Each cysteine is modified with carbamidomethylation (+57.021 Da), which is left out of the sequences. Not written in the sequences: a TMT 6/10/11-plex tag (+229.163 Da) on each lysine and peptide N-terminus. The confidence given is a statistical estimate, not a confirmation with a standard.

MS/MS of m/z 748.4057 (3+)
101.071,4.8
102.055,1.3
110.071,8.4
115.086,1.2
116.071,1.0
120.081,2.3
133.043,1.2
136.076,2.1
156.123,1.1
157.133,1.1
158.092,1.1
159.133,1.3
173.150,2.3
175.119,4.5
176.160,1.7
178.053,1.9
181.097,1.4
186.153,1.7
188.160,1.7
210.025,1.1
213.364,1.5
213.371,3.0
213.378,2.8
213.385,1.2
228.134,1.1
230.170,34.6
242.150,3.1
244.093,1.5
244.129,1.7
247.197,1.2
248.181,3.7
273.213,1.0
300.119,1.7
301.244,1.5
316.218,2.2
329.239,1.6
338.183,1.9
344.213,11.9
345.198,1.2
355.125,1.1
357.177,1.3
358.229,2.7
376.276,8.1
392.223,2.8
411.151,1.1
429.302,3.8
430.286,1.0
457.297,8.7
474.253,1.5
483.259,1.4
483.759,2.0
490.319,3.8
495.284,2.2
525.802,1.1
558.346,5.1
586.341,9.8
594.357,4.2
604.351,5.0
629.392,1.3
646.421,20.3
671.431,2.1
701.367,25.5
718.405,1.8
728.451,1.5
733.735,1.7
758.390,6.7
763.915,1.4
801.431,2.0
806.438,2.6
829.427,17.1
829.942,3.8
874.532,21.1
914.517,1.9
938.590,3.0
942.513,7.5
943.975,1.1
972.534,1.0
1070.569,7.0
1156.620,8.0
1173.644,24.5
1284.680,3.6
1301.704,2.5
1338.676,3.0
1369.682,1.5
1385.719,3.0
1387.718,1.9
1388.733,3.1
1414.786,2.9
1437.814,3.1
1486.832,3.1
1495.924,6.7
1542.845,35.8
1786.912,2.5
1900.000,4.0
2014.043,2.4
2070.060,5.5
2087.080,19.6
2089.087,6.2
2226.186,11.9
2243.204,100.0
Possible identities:
* NLEN(+0.98)GALQPSDLDRNK (very strong, 99%)
Modified residues: deamidation on N4
Theoretical neutral mass: 2242.1959 Da
Precursor error: -0.3 ppm
Bonds covered: 13 of 15
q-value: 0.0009
Taxon: Homo sapiens
Neutral mass: 2242.195 Da
Explained peaks:
immonium Q 101.071
immonium E 102.055
cleaved tag 230.170
int(LQ) 242.150
int(N(+0.98)GA) 244.093
int(PSD) 300.119
a1 316.218
b1 344.213
int(N(+0.98)GAL) 357.177
y1 376.276
a2 429.302
b2 457.297
y2 490.319
y6^2 495.284
a3 558.346
b3 586.341
y3-NH3 629.392
y3 646.421
b4 701.367
b5 758.390
a6 801.431
b6 829.427
y5 874.532
a7 914.517
b7 942.513
y6-NH3 972.534
b8 1070.569
y8-NH3 1156.620
y8 1173.644
y9-NH3 1284.680
y9 1301.704
b11 1369.682
y10 1414.786
y12 1542.845
y14 1786.912
y15 1900.000
prec 2243.204

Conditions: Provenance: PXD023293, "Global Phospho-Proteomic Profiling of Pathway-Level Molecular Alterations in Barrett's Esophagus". The sample originates from Homo sapiens. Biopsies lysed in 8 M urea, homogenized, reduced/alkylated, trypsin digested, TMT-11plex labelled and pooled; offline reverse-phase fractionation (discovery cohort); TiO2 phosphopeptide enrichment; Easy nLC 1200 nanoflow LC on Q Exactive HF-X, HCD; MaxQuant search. Sample conditions: material: esophageal biopsy; multiplexed: Barrett's esophagus, paired adjacent normal and non-Barrett's control biopsies. Proteins were subjected to digestion with trypsin. Instrument used: Q Exactive HF-X. Note that fragments of known charge are reported as if singly charged.